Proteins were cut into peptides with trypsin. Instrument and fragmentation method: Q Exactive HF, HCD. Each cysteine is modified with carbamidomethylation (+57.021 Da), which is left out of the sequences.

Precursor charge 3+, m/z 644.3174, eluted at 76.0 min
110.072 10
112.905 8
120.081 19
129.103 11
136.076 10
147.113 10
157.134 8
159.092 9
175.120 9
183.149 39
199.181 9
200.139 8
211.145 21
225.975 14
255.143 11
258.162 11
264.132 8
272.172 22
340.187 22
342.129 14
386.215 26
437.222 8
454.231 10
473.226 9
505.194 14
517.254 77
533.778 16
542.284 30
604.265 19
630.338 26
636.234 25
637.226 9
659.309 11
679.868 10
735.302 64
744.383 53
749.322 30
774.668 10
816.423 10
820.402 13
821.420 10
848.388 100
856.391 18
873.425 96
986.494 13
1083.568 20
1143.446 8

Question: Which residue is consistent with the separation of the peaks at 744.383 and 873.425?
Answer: Subtraction gives 129.042, which matches the residue mass of glutamate (E) (129.043).

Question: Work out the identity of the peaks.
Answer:
175.120	y1
272.172	y2
386.215	y3
517.254	y4
630.338	y5
744.383	y6
873.425	y7
437.222	y7^2
986.494	y8
1083.568	y9
542.284	y9^2
604.265	b5
735.302	b6
848.388	b7
255.143	y2-NH3
856.391	y7-NH3
533.778	y9-NH3^2
183.149	internal IP-CO
211.145	internal IP
340.187	internal PIE
342.129	internal PDE
454.231	internal PIEN
505.194	internal PDEY
636.234	internal PDEYM
749.322	internal PDEYMI
136.076	imm. Y

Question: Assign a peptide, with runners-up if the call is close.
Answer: VPDEYMIPIENLMNPR - high, 99%

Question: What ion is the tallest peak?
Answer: m/z: 848.388 | Ion: b7 | Description: the first 7 residues (VPDEYMI), charge 1+

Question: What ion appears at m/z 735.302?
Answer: The ion at m/z 735.302 is b6, corresponding to the first 6 residues (VPDEYM), charge 1+.